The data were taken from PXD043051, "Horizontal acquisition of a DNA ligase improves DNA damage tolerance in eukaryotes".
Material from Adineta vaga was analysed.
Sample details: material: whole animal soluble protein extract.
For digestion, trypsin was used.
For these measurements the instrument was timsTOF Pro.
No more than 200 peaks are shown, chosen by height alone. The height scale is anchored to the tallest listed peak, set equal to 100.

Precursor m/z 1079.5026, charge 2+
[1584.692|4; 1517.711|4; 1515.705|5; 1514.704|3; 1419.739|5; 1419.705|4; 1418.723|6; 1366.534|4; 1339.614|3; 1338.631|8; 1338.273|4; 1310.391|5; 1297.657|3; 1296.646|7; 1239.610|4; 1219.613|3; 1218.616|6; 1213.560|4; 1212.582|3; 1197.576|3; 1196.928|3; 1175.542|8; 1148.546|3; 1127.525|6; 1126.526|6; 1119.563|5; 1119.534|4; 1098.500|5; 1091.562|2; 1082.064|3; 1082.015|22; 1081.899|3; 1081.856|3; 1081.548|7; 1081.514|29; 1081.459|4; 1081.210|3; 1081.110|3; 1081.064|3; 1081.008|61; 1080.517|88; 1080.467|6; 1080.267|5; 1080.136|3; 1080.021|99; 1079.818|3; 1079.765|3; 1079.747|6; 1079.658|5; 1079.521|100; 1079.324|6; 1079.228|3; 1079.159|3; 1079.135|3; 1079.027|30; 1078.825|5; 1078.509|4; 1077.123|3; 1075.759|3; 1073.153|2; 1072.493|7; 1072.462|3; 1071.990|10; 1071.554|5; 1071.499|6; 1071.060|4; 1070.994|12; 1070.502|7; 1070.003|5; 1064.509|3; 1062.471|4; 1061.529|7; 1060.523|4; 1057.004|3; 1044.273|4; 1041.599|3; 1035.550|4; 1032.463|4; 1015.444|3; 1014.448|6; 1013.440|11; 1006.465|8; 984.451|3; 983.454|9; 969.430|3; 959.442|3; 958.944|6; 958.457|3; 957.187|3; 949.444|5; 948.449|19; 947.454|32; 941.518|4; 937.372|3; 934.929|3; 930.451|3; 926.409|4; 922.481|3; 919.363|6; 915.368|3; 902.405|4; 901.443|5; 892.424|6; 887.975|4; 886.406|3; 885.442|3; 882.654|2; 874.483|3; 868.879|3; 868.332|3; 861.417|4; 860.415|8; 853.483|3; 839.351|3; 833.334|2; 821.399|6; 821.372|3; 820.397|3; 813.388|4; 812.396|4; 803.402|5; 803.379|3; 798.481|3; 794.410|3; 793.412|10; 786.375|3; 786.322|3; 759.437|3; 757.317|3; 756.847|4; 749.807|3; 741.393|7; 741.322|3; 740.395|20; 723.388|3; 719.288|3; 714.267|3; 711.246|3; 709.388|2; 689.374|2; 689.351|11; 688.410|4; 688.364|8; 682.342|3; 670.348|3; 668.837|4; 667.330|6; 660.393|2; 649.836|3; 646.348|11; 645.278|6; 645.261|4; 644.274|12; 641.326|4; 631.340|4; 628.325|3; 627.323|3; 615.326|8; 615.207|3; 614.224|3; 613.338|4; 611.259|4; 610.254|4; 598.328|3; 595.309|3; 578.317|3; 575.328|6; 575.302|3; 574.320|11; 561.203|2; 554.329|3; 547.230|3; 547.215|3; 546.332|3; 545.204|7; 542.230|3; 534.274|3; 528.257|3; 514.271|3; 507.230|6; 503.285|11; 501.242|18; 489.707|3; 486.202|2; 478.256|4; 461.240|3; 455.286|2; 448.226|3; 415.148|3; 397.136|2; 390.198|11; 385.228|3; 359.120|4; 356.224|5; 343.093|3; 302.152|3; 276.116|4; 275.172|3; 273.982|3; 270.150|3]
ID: LELAFDMYDISGDGQIDQK (confident)
Modified residues: none | Elemental formula: C94H144N22O34S | Monoisotopic mass: 2156.9936 Da | Mass error: -1.4 ppm | Share of listed intensity explained: 17% | Bonds covered: 15 of 18 | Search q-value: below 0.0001 | Neutral mass: 2156.991 Da
Peak labels: [(275.172, "y2"), (356.224, "b3"), (390.198, "y3"), (461.240, "int. ELAF"), (503.285, "y4"), (546.332, "a5"), (574.320, "b5"), (575.328, "b5 isotope"), (613.338, "y5-18"), (631.340, "y5"), (670.348, "y6-18"), (688.364, "y6"), (689.351, "b6"), (689.374, "y6 isotope"), (786.375, "y7-17"), (803.379, "y7"), (820.397, "b7"), (860.415, "y8"), (861.417, "y8 isotope"), (947.454, "y9"), (948.449, "y9 isotope"), (958.457, "y17^2+"), (983.454, "b8"), (984.451, "b8 isotope"), (1060.523, "y10"), (1070.502, "precursor-18^2+"), (1070.994, "precursor-17^2+"), (1071.499, "precursor-17^2+ isotope"), (1098.500, "b9"), (1175.542, "y11"), (1338.631, "y12"), (1584.692, "y14")]